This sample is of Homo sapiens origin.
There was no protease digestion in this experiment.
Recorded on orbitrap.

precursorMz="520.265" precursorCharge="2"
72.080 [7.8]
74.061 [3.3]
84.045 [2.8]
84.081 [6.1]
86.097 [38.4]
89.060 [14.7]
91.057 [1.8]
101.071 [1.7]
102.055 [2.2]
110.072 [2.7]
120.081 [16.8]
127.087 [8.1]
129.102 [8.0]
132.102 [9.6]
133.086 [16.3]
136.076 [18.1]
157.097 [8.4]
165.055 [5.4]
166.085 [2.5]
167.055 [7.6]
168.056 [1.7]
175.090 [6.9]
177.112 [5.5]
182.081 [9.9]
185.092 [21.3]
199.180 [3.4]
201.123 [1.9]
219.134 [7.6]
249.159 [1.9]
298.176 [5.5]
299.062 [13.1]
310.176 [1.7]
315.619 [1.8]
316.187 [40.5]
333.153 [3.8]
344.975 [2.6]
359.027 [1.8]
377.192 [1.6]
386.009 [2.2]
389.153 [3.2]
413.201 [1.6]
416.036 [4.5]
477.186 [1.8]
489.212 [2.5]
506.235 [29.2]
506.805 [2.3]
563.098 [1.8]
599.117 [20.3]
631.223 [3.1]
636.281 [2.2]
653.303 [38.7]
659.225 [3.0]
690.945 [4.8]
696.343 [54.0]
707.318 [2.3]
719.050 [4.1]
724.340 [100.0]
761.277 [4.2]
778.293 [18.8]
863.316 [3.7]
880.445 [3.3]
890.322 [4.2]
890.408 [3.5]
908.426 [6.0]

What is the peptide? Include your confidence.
{"RYADFAPSL": "almost certain"}

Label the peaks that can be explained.
132.102 y1, 219.134 y2, 316.187 y3, 506.235 b4, 653.303 b5, 724.340 b6, 908.426 b8, 201.123 y2-H2O, 298.176 y3-H2O, 489.212 b4-NH3, 636.281 b5-NH3, 707.318 b6-NH3, 890.408 b8-H2O, 696.343 a6, 157.097 int(PS-CO), 185.092 int(PS), 86.097 imm. L/I, 120.081 imm. F, 136.076 imm. Y

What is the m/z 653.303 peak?
That's b5 at m/z 653.303, in other words the first 5 residues (RYADF), charge 1+.